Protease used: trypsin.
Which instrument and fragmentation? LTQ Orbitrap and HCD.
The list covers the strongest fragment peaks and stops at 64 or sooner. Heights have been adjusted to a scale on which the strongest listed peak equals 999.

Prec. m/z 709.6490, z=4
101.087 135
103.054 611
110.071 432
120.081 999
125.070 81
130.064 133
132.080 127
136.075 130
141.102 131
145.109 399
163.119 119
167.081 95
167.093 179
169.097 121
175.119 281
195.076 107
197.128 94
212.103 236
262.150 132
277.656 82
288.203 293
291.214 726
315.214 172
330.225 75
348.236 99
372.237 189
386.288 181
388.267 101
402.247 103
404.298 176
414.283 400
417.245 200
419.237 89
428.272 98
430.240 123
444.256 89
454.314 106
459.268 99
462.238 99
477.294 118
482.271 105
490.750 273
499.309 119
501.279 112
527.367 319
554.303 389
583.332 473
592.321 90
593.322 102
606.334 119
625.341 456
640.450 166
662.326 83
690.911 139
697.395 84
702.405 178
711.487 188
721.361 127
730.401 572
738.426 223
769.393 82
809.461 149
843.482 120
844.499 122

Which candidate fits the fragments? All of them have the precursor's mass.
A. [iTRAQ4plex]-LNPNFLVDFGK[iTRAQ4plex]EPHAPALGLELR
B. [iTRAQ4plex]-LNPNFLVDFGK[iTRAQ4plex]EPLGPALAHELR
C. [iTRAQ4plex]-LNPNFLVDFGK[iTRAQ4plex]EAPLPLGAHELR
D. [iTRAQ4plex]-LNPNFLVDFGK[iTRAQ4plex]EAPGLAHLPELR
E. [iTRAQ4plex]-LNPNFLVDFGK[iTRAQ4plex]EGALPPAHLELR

Candidate B. Matched ions (b and y): 7 for A, 13 for B, 10 for C, 7 for D and 8 for E.

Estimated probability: 99%
Marked peaks:
175.119 → y1
288.203 → y2
417.245 → y3
554.303 → y4
277.656 → y4^2
625.341 → y5
738.426 → y6
809.461 → y7
482.271 → y9^2
372.237 → b2
583.332 → b4
730.401 → b5
843.482 → b6
702.405 → a5
459.268 → internal GK[iTRAQ4plex]E
477.294 → internal FGK[iTRAQ4plex]
592.321 → internal DFGK[iTRAQ4plex]
606.334 → internal FGK[iTRAQ4plex]E
110.071 → imm H
120.081 → imm F
145.109 → intact tag